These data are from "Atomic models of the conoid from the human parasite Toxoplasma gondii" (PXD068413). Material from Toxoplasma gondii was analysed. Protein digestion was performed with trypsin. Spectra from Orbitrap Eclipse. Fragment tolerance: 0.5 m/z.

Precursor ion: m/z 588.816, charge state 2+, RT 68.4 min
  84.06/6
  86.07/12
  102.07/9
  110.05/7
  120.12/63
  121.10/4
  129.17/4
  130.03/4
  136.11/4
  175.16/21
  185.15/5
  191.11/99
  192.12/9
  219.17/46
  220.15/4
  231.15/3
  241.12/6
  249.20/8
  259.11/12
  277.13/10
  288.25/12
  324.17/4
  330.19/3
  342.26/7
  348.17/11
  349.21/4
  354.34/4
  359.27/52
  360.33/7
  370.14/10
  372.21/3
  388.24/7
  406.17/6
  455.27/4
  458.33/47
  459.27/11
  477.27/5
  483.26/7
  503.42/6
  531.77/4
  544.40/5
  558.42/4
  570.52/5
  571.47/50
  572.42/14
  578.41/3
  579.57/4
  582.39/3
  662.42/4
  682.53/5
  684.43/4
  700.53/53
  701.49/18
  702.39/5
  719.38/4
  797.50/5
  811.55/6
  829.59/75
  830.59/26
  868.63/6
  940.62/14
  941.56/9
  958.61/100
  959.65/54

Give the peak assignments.
175.16 y(1); 288.25 y(2); 359.27 y(3); 458.33 y(4); 571.47 y(5); 700.53 y(6); 829.59 y(7); 958.61 y(8); 219.17 b(2); 348.17 b(3); 477.27 b(4); 719.38 b(6); 342.26 y(3)-NH3; 682.53 y(6)-H2O; 811.55 y(7)-H2O; 940.62 y(8)-H2O; 330.19 b(3)-H2O; 191.11 a(2); 86.07 L/I immonium; 120.12 F immonium; 360.33 y(3) M+1; 572.42 y(5) M+1; 701.49 y(6) M+1; 830.59 y(7) M+1; 959.65 y(8) M+1

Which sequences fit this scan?
1) AFEEELVALR | 0.99

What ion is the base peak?
The ion observed at m/z 958.61 is y(8). It represents the last 8 residues (EEELVALR), charge 1+.

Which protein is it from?
Uncharacterized protein (TGME49_226990, S8EXS4), residues 228 to 237.

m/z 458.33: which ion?
m/z 458.33: y(4), the last 4 residues (VALR), charge 1+.